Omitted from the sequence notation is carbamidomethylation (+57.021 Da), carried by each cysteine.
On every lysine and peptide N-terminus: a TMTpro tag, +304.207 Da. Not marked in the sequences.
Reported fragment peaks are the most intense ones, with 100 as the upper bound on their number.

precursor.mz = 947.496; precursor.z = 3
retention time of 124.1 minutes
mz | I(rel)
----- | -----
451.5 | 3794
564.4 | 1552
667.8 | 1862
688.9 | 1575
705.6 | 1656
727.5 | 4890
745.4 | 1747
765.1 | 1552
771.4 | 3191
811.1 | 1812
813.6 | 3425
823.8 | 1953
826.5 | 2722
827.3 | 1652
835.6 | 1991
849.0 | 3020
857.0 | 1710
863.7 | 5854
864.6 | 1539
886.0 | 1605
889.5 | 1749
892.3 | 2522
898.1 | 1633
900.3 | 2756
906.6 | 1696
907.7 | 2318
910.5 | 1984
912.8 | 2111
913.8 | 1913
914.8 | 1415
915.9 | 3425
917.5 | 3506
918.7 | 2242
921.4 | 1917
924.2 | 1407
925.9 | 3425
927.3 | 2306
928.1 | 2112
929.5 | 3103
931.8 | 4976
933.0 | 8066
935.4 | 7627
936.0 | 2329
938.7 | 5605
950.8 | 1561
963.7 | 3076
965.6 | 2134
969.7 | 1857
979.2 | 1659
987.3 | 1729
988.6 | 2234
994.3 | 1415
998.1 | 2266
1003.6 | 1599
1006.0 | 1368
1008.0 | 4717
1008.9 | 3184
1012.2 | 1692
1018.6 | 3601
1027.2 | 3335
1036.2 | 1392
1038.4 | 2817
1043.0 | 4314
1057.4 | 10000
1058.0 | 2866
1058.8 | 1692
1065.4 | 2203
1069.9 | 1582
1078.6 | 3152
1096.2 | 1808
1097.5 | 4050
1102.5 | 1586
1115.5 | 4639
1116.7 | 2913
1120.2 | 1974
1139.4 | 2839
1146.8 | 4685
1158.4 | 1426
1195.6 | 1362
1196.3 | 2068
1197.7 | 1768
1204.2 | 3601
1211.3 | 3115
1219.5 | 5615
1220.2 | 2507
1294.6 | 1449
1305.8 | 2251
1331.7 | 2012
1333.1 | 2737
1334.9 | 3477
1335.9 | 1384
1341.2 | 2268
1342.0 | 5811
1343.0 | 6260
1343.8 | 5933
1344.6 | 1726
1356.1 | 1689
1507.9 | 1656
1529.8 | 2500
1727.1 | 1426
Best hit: DYSTESQPGFIQGYHVYLK
Match probability: 99%
Alternative assignments: n/a
Formula: C119[13C]14H196N26[15N]4O38
From protein: Oncostatin-M-specific receptor subunit beta (OSMR, Q99650)
Protein positions: 647-665
Observed mass: 2839.466 Da
Peak annotations:
y(1): 451.5
y(2): 564.4
y(3): 727.5
y(4): 826.5
y(5): 963.7
y(12)^2: 863.7
y(18)^2: 1211.3
b(4): 771.4
b(5): 900.3
b(7): 1115.5
b(11): 1529.8
b(15)^2: 1008.0
b(16)^2: 1057.4
b(17)^2: 1139.4
b(7)-18: 1097.5
b(13)-18^2: 849.0
b(18)^2 or b(8)-17: 1195.6
b(7) M+1: 1116.7

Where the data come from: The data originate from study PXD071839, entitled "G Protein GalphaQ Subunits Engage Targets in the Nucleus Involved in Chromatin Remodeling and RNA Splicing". Sample from Homo sapiens. Sample conditions: strain: HEK293A; material: cells; extract: streptavidin pulldown of biotinylated proteins; multiplexed conditions: Galphaq(Q209L)-TurboID, Galphaq(wild type)-TurboID, TurboID-CaaX control. Proteins were cut into peptides with trypsin. Instrument: Orbitrap Fusion (fragmentation by CID). Expect fragment mass errors of up to 0.5 m/z.